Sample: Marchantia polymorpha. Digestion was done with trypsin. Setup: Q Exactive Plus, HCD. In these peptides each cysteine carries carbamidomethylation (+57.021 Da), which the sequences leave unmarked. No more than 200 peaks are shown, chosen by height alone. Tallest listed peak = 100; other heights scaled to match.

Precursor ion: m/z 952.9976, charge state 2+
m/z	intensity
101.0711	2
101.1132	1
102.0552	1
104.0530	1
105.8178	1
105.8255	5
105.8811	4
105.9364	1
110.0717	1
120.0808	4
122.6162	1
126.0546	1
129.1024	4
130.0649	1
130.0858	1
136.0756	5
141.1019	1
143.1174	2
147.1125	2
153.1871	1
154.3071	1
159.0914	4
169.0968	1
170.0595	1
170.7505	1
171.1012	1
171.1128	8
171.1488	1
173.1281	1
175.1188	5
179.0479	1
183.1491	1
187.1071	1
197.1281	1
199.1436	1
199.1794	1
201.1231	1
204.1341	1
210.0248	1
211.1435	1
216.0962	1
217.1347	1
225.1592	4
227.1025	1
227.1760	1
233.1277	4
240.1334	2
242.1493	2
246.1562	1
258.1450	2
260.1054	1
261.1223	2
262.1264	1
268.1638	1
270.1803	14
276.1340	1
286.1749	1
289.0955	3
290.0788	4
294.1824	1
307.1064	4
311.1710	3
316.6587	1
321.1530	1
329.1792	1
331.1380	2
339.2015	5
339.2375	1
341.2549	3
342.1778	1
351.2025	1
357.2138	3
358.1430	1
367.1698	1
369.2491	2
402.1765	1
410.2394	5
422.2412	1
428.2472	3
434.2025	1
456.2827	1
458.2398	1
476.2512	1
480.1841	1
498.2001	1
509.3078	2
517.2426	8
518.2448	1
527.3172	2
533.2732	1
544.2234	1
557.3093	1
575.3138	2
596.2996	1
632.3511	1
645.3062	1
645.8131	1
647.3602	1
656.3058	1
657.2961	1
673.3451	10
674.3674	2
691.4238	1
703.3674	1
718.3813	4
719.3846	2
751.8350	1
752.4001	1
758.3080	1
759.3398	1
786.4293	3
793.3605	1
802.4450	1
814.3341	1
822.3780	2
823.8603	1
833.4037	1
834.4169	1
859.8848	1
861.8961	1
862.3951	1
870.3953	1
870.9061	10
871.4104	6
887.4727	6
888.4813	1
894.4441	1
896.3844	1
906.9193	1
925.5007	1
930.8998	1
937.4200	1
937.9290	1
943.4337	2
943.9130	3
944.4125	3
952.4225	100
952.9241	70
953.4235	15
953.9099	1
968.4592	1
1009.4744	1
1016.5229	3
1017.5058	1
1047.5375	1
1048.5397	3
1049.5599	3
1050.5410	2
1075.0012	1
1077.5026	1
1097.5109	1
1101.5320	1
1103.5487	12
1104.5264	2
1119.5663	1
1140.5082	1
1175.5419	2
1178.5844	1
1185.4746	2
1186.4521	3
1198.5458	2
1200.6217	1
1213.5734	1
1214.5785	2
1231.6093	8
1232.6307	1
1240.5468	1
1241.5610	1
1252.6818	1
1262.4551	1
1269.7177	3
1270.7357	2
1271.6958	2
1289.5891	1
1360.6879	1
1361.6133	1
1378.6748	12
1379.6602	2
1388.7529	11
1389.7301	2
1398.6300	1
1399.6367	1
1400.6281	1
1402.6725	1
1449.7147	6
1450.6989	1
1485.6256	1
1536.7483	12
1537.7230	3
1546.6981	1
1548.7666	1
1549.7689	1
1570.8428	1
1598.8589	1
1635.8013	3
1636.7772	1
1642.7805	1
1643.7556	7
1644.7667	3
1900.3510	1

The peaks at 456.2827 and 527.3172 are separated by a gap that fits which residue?
The observed gap, 71.0345, agrees with the residue mass of alanine (A), 71.0371.

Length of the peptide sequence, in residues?
Peptide length = 17 residues.

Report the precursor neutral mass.
The neutral mass is 1903.981 Da, from (m/z − 1.00728) × 2.

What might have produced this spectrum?
VAVVSAFQSETLRPIQC (0.99)

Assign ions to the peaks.
179.0479 [y1]; 307.1064 [y2]; 517.2426 [y4]; 673.3451 [y5]; 786.4293 [y6]; 887.4727 [y7]; 1016.5229 [y8]; 1103.5487 [y9]; 1231.6093 [y10]; 1378.6748 [y11]; 1449.7147 [y12]; 1536.7483 [y13]; 1635.8013 [y14]; 171.1128 [b2]; 270.1803 [b3]; 369.2491 [b4]; 456.2827 [b5]; 527.3172 [b6]; 802.4450 [b8]; 1119.5663 [b11]; 1388.7529 [b13]; 289.0955 [y2-H2O]; 290.0788 [y2-NH3]; 402.1765 [y3-H2O]; 1214.5785 [y10-NH3]; 509.3078 [b6-H2O]; 143.1174 [a2]; 341.2549 [a4]; 169.0968 [internal-VS-H2O]; 171.1488 [internal-VV-CO]; 183.1491 [internal-PI-CO]; 187.1071 [internal-VS]; 199.1436 [internal-VV]; 211.1435 [internal-PI]; 216.0962 [internal-QS]; 240.1334 [internal-VSA-H2O]; 242.1493 [internal-IQ]; 258.1450 [internal-VSA]; 268.1638 [internal-VVS-H2O]; 276.1340 [internal-FQ]; 286.1749 [internal-VVS]; 339.2015 [internal-PIQ]; 357.2138 [internal-AVVS]; 434.2025 [internal-SAFQ]; 101.0711 [Q immonium]; 102.0552 [E immonium]; 120.0808 [F immonium]; 518.2448 [y4 13C]; 888.4813 [y7 13C]